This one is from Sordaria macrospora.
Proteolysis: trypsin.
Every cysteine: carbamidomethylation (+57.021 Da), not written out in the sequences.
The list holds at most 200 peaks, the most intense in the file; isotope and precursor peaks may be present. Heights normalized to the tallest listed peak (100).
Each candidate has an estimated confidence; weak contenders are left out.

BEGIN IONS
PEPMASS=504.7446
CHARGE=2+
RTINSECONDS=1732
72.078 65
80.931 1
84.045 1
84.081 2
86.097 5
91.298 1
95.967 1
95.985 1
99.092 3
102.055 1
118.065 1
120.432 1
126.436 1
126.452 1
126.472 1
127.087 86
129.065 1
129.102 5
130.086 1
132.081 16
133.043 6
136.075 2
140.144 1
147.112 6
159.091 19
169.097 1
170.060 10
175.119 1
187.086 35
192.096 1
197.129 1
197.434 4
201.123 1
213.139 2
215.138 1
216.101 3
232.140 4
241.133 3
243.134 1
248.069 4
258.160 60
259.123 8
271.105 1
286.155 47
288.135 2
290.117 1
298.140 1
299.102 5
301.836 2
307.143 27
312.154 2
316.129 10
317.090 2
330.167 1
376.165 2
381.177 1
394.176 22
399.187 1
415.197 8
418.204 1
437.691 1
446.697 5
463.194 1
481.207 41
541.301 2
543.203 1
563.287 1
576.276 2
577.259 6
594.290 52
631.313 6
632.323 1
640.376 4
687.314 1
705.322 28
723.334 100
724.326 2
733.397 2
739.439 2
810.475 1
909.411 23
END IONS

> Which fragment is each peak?
147.112 = y1 +K | 307.143 = y2 +C | 394.176 = y3 +S | 481.207 = y4 +S | 594.290 = y5 +L | 723.334 = y6 +E | 909.411 = y7 +W | 286.155 = b2 +VW | 415.197 = b3 +E | 129.102 = y1-H2O | 130.086 = y1-NH3 | 290.117 = y2-NH3 | 376.165 = y3-H2O | 463.194 = y4-H2O | 576.276 = y5-H2O | 577.259 = y5-NH3 | 705.322 = y6-H2O | 446.697 = y7-NH3++ | 258.160 = a2 | 201.123 = internal LS | 215.138 = internal EL-CO | 243.134 = internal EL | 248.069 = internal SC | 288.135 = internal WE-CO | 312.154 = internal ELS-H2O | 316.129 = internal WE | 330.167 = internal ELS | 84.045 = Imm-E-H2O | 84.081 = Imm-K-NH3 | 86.097 = Imm-L/I | 102.055 = Imm-E | 133.043 = Imm-C(cam) | 159.091 = Imm-W

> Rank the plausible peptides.
VWELSSCK
Confidence: 99%
Other contenders: none
Likely co-fragmented peptide: GREVVVVAAGGVADGR [z=3] - 175.119 = y1 | 232.140 = y2 | 418.204 = y4 | 631.313 = y7 | 640.376 = b6 | 739.439 = b7